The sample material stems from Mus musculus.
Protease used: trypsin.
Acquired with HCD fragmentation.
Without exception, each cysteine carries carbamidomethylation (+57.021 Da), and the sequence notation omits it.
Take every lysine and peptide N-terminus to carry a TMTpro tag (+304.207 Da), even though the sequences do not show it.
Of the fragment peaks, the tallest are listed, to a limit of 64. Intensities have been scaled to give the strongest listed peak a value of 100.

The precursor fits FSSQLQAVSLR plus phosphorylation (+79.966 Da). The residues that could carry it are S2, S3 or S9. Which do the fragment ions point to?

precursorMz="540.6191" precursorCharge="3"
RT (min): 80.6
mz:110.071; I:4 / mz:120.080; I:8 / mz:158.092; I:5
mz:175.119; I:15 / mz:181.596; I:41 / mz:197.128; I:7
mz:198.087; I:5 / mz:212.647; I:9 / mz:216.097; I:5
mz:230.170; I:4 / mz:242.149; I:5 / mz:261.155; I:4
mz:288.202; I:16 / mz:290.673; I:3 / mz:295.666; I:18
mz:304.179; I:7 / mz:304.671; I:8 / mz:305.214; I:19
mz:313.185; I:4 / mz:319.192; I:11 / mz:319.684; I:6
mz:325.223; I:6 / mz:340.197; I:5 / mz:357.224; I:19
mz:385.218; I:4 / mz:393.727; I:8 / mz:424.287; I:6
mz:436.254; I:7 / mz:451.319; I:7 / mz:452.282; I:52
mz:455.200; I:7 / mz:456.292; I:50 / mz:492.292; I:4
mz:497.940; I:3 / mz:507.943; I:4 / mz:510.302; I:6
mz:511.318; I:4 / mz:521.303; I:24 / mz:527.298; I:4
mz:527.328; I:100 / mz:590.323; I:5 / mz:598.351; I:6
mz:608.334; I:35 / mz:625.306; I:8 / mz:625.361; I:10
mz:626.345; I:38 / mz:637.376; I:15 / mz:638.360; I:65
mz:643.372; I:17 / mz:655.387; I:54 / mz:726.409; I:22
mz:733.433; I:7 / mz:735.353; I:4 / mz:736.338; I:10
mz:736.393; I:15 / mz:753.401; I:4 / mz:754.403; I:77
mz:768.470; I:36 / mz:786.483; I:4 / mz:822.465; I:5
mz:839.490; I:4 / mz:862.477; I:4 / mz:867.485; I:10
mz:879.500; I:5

The evidence from b3 at 626.345, b4 at 754.403 and b5 at 867.485 fits S9 and not S3. The assignment to S9 agrees with b3 at 626.345, b4 at 754.403 and b5 at 867.485, while the assignment to S2 does not. The modification is on S9: FSSQLQAVS(ph)LR.

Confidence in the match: firm
Peak annotations:
- imm(F), 120.08
- y1-NH3, 158.09
- y1, 175.12
- internal SQ-H2O, 198.09
- internal SQ, 216.10
- internal QL, 242.15
- y2, 288.20
- tag ion, 305.21
- internal LQA, 313.19
- y3-H3PO4, 357.22
- a1, 424.29
- b1, 452.28
- y3, 455.20
- y4-H3PO4, 456.29
- a2, 511.32
- b2-H2O, 521.30
- y5-H3PO4, 527.33
- a3, 598.35
- b3-H2O, 608.33
- y5, 625.31
- b3, 626.35
- y6-H3PO4, 655.39
- a4, 726.41
- y6-H2O, 735.35
- y6-NH3, 736.34
- b4-H2O, 736.39
- b4, 754.40
- y7-H3PO4, 768.47
- a5, 839.49
- b5, 867.49